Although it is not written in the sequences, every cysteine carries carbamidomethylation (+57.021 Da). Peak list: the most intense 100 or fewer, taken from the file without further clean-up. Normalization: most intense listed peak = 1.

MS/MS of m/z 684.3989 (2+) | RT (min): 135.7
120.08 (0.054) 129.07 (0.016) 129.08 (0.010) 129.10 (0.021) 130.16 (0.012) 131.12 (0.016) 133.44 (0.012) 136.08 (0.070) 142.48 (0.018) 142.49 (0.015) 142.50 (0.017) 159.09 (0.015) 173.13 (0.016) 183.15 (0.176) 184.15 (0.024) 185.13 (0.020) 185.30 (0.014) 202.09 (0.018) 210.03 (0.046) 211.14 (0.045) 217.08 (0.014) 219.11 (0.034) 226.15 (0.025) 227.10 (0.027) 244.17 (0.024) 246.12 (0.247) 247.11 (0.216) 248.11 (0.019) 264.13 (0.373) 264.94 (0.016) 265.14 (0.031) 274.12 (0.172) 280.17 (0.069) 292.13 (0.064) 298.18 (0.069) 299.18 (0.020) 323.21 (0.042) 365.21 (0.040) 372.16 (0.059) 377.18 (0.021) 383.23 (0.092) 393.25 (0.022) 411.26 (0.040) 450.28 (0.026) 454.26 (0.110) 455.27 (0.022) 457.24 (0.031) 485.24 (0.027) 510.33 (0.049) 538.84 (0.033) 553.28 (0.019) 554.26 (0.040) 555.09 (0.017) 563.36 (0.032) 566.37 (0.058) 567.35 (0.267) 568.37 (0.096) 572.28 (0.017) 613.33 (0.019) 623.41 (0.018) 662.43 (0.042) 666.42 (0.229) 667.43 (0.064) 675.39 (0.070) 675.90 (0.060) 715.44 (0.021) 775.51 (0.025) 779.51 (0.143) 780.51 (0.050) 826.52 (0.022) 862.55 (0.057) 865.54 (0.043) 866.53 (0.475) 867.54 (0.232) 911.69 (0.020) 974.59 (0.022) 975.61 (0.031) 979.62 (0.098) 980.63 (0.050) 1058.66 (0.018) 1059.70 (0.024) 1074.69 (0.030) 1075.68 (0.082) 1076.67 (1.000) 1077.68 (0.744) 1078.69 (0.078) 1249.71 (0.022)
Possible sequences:
- QYPISLVLAPTR[Label:13C(6)15N(4)] 99%
Modified residues: a heavy SILAC label on R12; Molecular formula: C57[13C]6H104N12[15N]4O17; Monoisotopic mass: 1366.7848 Da; Cleavages seen: 9 of 11; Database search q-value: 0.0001; Observed mass: 1366.783 Da
Labelled peaks: y10 (1076.67), y10 13C (1077.68), y8 (866.53), a2 (264.13), y5 (567.35), y8 13C (867.54), y6 (666.42), internal PI-CO (183.15), b2-H2O (274.12), y7 (779.51), y4 (454.26), y9 (979.62), y3 (383.23), y10 13C2 (1078.69), imm(Y) (136.08), precursor-H2O^2+ (675.39), internal PIS-H2O (280.17), internal PIS (298.18), b2 (292.13), precursor-H2O^2+ 13C (675.90), b3-NH3 (372.16), y9 13C (980.63), y7 13C (780.51), internal PISLV (510.33), internal PI (211.14), internal PISL (411.26), y10^2+ (538.84), a2 13C (265.14), b4-NH3 (485.24), internal PI-CO 13C (184.15), internal PIS 13C (299.18), y1 (185.13), y10-H2O (1058.66), internal PISLVL (623.41), b5-NH3 (572.28)

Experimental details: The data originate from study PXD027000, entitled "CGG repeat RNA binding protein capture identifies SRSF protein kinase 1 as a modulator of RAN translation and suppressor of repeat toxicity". Biological source: Homo sapiens. Recorded for this sample: strain: HEK293T; material: cells; extract: FLAG pull-down of PP7-tagged RNA. Peptides were produced with trypsin as the protease. Acquisition details: instrument Orbitrap Fusion, fragmentation HCD.